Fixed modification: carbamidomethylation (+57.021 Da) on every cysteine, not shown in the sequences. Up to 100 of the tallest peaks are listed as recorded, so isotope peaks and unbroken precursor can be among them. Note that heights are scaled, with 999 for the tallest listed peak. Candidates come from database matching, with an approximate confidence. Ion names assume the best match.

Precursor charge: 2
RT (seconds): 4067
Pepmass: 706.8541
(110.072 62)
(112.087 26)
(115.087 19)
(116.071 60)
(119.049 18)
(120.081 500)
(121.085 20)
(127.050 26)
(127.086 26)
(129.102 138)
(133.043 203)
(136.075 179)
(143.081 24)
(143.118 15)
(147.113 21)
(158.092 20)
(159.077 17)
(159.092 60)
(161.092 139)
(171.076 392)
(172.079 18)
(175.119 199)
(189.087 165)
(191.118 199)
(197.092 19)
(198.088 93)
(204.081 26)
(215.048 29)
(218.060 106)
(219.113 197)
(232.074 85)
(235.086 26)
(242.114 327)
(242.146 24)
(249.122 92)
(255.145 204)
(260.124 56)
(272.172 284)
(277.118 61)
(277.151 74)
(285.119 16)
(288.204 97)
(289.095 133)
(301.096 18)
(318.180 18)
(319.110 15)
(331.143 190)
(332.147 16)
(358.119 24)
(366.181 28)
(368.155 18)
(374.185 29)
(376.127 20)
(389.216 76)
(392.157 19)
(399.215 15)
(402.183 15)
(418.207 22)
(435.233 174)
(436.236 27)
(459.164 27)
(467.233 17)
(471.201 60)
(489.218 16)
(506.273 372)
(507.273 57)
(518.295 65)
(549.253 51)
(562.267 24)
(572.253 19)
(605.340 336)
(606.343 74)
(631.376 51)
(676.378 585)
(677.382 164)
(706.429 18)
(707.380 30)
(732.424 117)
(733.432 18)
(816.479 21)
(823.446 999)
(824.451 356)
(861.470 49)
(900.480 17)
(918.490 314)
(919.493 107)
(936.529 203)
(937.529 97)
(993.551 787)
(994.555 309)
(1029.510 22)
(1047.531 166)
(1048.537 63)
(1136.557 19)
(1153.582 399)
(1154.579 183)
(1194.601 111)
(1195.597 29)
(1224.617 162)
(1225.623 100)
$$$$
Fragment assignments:
| m/z | ion |
|---|---|
| 175.119 | y1 |
| 272.172 | y2 |
| 435.233 | y3 |
| 506.273 | y4 |
| 605.340 | y5 |
| 676.378 | y6 |
| 823.446 | y7 |
| 936.529 | y8 |
| 993.551 | y9 |
| 1153.582 | y10 |
| 1224.617 | y11 |
| 189.087 | b2 |
| 260.124 | b3 |
| 158.092 | y1-NH3 |
| 255.145 | y2-NH3 |
| 418.207 | y3-NH3 |
| 1136.557 | y10-NH3 |
| 171.076 | b2-H2O |
| 242.114 | b3-H2O |
| 459.164 | b5-H2O |
| 572.253 | b6-H2O |
| 161.092 | a2 |
| 159.077 | internal SA |
| 191.118 | internal FA-CO |
| 204.081 | internal AC-CO |
| 218.060 | internal CG |
| 219.113 | internal FA |
| 232.074 | internal AC |
| 289.095 | internal ACG |
| 318.180 | internal GLF |
| 331.143 | internal CGL |
| 376.127 | internal SACG |
| 389.216 | internal GLFA |
| 402.183 | internal ACGL |
| 112.087 | imm R-NH3 |
| 120.081 | imm F |
| 133.043 | imm C(cam) |
| 136.075 | imm Y |
| 121.085 | imm F iso1 |
| 172.079 | b2-H2O iso1 |
| 332.147 | internal CGL iso1 |
| 436.236 | y3 iso1 |
| 507.273 | y4 iso1 |
| 606.343 | y5 iso1 |
| 677.382 | y6 iso1 |
| 824.451 | y7 iso1 |
| 937.529 | y8 iso1 |
| 994.555 | y9 iso1 |
| 1154.579 | y10 iso1 |
| 1225.623 | y11 iso1 |
Possible identities:
1. TSACGLFAVAYPR: confident
Modifications: only the fixed ones
Precursor mass error: +1.3 ppm
Share of listed intensity explained: 79%
Observed mass: 1411.694 Da
Residues whose order the peaks leave open: T1-S2

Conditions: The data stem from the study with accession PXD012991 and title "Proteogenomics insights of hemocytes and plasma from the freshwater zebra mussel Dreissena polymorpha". Source organism: Dreissena polymorpha. Proteins were cut into peptides with trypsin. Spectra were acquired on Q Exactive.